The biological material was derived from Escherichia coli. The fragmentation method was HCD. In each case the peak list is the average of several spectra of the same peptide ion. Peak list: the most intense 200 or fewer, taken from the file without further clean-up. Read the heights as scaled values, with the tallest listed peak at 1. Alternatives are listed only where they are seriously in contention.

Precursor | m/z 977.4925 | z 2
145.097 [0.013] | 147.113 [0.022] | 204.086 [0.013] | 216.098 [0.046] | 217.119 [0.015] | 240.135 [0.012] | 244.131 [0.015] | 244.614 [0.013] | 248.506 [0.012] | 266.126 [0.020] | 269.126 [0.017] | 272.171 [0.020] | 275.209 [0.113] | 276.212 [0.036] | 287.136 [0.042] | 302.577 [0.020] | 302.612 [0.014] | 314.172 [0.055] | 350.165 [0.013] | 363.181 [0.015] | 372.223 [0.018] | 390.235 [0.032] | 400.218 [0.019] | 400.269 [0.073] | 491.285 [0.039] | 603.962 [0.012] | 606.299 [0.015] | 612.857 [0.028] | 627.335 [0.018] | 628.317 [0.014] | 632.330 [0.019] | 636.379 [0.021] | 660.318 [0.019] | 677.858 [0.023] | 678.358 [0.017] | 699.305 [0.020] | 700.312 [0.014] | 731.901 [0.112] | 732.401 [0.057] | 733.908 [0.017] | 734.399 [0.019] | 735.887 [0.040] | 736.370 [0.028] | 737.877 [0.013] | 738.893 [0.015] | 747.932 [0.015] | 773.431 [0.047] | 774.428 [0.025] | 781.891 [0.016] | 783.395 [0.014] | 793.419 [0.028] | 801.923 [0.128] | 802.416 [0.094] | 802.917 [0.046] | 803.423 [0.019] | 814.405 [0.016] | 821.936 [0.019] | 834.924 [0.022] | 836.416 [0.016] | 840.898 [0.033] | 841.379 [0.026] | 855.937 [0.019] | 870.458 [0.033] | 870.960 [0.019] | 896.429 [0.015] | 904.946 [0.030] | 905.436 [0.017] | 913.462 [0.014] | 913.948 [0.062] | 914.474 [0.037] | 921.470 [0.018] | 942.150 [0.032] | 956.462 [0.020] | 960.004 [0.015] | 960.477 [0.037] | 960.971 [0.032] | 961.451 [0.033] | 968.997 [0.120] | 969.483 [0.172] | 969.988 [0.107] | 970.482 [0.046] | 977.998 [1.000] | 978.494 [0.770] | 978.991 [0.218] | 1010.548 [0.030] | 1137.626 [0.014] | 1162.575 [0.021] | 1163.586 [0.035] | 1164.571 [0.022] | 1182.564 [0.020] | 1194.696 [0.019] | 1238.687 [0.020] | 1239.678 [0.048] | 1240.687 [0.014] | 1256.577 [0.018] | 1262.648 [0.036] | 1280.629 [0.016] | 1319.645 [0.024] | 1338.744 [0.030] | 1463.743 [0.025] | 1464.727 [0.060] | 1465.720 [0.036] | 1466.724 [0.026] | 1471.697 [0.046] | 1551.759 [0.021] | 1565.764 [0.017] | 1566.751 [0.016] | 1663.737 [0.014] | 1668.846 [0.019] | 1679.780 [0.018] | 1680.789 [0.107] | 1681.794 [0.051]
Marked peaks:
mz,ion
147.113,y1
216.098,b2
269.126,b3-H2O
275.209,y2
276.212,y2+i
287.136,b3
372.223,y3-H2O
390.235,y3
636.379,y5
773.431,y6
774.428,y6+i
1137.626,y9
1679.780,b15
Best match: NTASDQVTQHVHFVDKK
Probability correct: 99%
Alternatives: none
Modifications: none
Chemical formula: C84H132N26O28
Cleavages seen: 8 of 16
Source protein: ATP-dependent RNA helicase RhlE (rhlE, P25888)
Protein's organism: Escherichia coli
Order taken from the database: N1-T2, S4-T8, Q9-V11, F13-V14